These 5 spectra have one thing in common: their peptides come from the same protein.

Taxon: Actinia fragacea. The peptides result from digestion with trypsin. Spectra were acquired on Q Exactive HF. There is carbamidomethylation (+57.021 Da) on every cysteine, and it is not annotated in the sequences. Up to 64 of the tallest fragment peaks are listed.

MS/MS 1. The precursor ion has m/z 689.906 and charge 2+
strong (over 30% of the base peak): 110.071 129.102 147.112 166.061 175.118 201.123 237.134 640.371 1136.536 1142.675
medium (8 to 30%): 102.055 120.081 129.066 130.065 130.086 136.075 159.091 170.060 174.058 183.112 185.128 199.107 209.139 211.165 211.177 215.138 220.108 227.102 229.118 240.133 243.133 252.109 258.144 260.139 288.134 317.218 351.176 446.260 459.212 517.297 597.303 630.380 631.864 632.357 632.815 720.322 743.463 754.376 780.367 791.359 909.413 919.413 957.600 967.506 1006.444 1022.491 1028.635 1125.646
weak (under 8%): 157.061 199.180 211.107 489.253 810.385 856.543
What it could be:
#1 VHNATLLLAEGIK | high, 99%
Matched peaks:
ion	m/z
immonium E	102.06
immonium H	110.07
y1-H2O	129.10
y1-NH3	130.09
y1	147.11
a2	209.14
b2	237.13
y3	317.22
b3	351.18
y4	446.26
y5	517.30
y6	630.38
y12^2	640.37
y7	743.46
y8	856.54
y9	957.60
y10	1028.64
y11-NH3	1125.65
y11	1142.68

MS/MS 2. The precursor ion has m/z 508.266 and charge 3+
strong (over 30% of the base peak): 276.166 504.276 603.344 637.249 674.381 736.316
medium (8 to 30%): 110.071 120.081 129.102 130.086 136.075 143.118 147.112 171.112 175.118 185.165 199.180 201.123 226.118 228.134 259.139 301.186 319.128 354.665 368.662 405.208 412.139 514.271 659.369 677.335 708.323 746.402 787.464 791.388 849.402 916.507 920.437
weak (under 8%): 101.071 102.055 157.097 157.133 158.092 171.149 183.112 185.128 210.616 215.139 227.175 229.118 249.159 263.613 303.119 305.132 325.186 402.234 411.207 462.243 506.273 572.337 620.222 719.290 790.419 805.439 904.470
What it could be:
#1 NCHPQVIAVVETR | high, 99%
Matched peaks:
ion	m/z
immonium Q	101.07
immonium E	102.06
immonium H	110.07
internal AV-CO	143.12
internal IA-CO	157.13
y1-NH3	158.09
internal AV	171.11
y1	175.12
internal IA	185.13
internal VE-CO	201.12
internal PQ	226.12
internal QV	228.13
internal VE	229.12
y2-NH3	259.14
y2	276.17
b5^2	319.13
internal PQV	325.19
b6^2	368.66
y3	405.21
b3	412.14
internal HPQV	462.24
y4	504.28
y5	603.34
b5-NH3	620.22
b5	637.25
y6	674.38
a6	708.32
b6-NH3	719.29
b6	736.32
y7	787.46
b7	849.40
b8	920.44
Looks chimeric with: VGISSGLTPGK [z=2] - y1 147.11, b2 157.10, y3 301.19, y4 402.23, y6 572.34, y7 659.37, y8 746.40, y10 916.51

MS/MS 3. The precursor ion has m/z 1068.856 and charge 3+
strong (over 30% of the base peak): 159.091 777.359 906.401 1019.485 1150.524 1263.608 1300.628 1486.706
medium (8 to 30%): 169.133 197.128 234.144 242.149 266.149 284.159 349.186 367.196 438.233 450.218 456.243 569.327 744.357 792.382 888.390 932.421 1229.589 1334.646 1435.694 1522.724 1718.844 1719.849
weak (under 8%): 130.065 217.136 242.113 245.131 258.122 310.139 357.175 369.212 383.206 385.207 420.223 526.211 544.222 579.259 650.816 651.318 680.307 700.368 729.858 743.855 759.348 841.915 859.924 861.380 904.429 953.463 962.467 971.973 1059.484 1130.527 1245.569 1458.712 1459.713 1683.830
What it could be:
#1 LQDYGFHAPTVAWPVSTALMIEPTESESK | high, 99%
Matched peaks:
ion	m/z
immonium W	159.09
internal PV-CO	169.13
internal PV	197.13
internal LM-CO	217.14
y2	234.14
b2	242.15
internal LM	245.13
internal AW	258.12
internal PVS-H2O	266.15
internal PVS	284.16
b3	357.18
internal APTV	369.21
internal WPV	383.21
internal PVST	385.21
y4	450.22
internal PVSTA	456.24
internal PTESE	544.22
internal PVSTAL	569.33
y5	579.26
b12^2	650.82
b12^2 isotope	651.32
y6	680.31
b13^2	743.86
b13^2 isotope	744.36
y7-H2O	759.35
y7	777.36
b14^2	792.38
b15^2	841.92
y16^2	859.92
b7	861.38
y8-H2O	888.39
a8	904.43
y8	906.40
b8	932.42
b18-H2O^2	962.47
y9	1019.49
b10	1130.53
y10	1150.52
b11	1229.59
y11	1263.61
b12	1300.63
y12	1334.65
y13	1435.69
a13	1458.71
a13 isotope	1459.71
b13	1486.71
y14	1522.72
y16	1718.84
y16 isotope	1719.85

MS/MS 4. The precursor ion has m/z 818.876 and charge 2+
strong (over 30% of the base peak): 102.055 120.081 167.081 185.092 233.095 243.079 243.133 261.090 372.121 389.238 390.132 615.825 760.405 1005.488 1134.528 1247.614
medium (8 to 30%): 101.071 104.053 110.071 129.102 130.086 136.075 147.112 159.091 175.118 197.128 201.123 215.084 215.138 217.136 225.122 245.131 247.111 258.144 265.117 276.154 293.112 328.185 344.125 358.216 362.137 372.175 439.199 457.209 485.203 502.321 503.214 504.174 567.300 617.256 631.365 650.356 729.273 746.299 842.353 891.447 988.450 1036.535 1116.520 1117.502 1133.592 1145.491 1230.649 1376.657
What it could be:
#1 EMELENMEELIEK | high, 99%
Matched peaks:
ion	m/z
a1	102.06
immonium M	104.05
y1-H2O	129.10
y1-NH3	130.09
y1	147.11
internal EL-CO	215.14
internal EL-H2O	225.12
a2	233.10
b2-H2O	243.08
internal EL	243.13
y2-H2O	258.14
b2	261.09
y2	276.15
a3	362.14
b3-H2O	372.12
internal ELE	372.18
y3	389.24
b3	390.13
b4-H2O	485.20
y4	502.32
b4	503.21
internal ENME	504.17
y5	631.37
b6-NH3	729.27
b6	746.30
y6	760.41
y7	891.45
y8	1005.49
y9-H2O	1116.52
y9-NH3	1117.50
y9	1134.53
y10	1247.61
y11	1376.66

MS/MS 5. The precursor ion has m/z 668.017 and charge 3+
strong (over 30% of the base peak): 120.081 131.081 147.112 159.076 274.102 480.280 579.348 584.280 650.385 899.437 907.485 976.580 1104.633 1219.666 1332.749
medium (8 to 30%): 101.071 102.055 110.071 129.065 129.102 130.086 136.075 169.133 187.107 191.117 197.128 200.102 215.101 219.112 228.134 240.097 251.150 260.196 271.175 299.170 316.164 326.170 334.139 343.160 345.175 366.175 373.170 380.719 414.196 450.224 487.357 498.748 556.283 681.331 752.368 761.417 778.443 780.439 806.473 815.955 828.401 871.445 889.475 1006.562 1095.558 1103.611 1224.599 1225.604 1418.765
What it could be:
#1 FADIHPFAPVEQAVGYLK | high, 99%
Matched peaks:
ion	m/z
immonium Q	101.07
immonium E	102.06
immonium H	110.07
immonium F	120.08
y1-H2O	129.10
y1-NH3	130.09
immonium Y	136.08
y1	147.11
internal PV-CO	169.13
a2	191.12
internal PV	197.13
internal QA	200.10
b2	219.11
internal AVG	228.13
internal IH	251.15
y2	260.20
internal QAV	299.17
internal PFA	316.16
internal PVE	326.17
b3	334.14
internal DIH	366.18
b8^2	450.22
y4	480.28
b9^2	498.75
a5	556.28
y5	579.35
b5	584.28
y6	650.39
b6	681.33
y7-NH3	761.42
y7	778.44
b7	828.40
a8	871.45
y8-H2O	889.48
b8	899.44
y8	907.49
y9	1006.56
b10	1095.56
y10	1103.61
b11	1224.60
b11 isotope	1225.60
y13	1418.77

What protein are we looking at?
Glycine cleavage system P protein (LOC116297113, A0A6P8I0T1, Actinia tenebrosa).

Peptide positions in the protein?
EMELENMEELIEK (77-89), NCHPQVIAVVETR (220-232), VHNATLLLAEGIK (414-426), FADIHPFAPVEQAVGYLK (582-599), LQDYGFHAPTVAWPVSTALMIEPTESESK (892-920).

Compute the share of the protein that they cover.
They cover 86 of 1024 residues (8%).